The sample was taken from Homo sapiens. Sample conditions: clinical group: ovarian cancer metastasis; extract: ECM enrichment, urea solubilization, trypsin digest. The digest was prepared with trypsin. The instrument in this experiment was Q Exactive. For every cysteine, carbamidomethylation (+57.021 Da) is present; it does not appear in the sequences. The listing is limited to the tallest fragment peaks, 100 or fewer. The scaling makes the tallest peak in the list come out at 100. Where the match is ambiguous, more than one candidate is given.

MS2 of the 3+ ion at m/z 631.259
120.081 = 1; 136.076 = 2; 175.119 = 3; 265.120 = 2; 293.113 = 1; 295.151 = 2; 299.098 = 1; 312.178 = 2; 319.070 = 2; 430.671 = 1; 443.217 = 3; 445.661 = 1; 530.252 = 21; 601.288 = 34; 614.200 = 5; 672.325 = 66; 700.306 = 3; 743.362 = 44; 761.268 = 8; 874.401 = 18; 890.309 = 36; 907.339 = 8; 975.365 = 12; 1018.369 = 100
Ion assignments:
y1: 175.119
y2: 312.178
y3: 443.217
y4: 530.252
y5: 601.288
y6: 672.325
y7: 743.362
y8: 874.401
b2: 319.070
b5: 614.200
b6: 761.268
b7: 890.309
b7++: 445.661
b8: 1018.369
y2-NH3: 295.151
imm F: 120.081
Sequence: [Carbamyl]-DCASHFEQMAAASMHR
Match confidence: 90%
Share of listed intensity explained: 92%
Source protein: Sulfhydryl oxidase 1 (QSOX1, O00391)
Protein positions: 451-466
Protein's organism: Homo sapiens
Observed mass: 1890.755 Da